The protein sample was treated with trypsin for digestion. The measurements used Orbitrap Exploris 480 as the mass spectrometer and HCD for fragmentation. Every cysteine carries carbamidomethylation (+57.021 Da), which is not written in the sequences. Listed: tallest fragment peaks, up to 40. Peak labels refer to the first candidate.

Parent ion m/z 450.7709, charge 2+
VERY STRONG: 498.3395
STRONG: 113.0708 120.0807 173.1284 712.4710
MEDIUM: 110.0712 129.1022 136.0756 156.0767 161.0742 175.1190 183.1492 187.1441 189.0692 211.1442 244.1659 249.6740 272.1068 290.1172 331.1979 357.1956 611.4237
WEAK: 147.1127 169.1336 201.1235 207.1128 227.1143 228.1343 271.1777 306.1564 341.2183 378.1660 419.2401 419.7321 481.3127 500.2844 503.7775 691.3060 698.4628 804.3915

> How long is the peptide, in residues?
8 residues in total.

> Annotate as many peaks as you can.
m/z 175.1190: y1 +R
m/z 498.3395: y4 +PII
m/z 249.6740: y4²⁺
m/z 611.4237: y5 +L
m/z 712.4710: y6 +T
m/z 189.0692: b2 +GM
m/z 290.1172: b3 +T
m/z 271.1777: y2-NH3
m/z 481.3127: y4-NH3
m/z 272.1068: b3-H2O
m/z 161.0742: a2

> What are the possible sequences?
{"GMTLPIIR": "almost certain"}